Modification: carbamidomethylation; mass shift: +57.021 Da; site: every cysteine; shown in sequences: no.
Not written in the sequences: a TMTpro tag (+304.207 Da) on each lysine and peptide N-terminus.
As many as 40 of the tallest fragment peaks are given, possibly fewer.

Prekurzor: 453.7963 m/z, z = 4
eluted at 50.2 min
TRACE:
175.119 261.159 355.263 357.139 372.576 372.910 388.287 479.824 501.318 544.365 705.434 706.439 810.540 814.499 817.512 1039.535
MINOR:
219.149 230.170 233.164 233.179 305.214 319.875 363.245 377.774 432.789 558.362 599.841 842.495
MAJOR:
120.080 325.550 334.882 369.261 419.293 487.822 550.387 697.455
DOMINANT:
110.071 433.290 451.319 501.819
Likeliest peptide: KQHLFVK (confident, 99%)
Modifications: only the fixed ones; Elemental formula: C67[13C]21H145N15[15N]6O18; Calculated monoisotopic mass: 1811.1603 Da; Precursor mass error: -2.3 ppm; Explained intensity: 74%; Cleavages seen: 6 of 6; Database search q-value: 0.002; Source protein: Apolipoprotein B-100 (APOB, P04114); Position in protein: 1476-1482; Neutral mass: 1811.156 Da; Residues the ladder does not order: none
What each peak is: 451.319 = y1 | 550.387 = y2 | 697.455 = y3 | 810.540 = y4 | 369.261 = b1++ | 433.290 = b2++ | 501.819 = b3++ | 334.882 = b3+++ | 558.362 = b4++ | 372.576 = b4+++ | 233.164 = int(LF-CO) | 261.159 = int(LF) | 110.071 = immonium H | 120.080 = immonium F | 305.214 = whole tag | 372.910 = b4+++ M+1

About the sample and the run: Sample origin: Homo sapiens. For digestion, trypsin was used. For these measurements the instrument was Orbitrap Exploris 480 and fragmentation was done by HCD.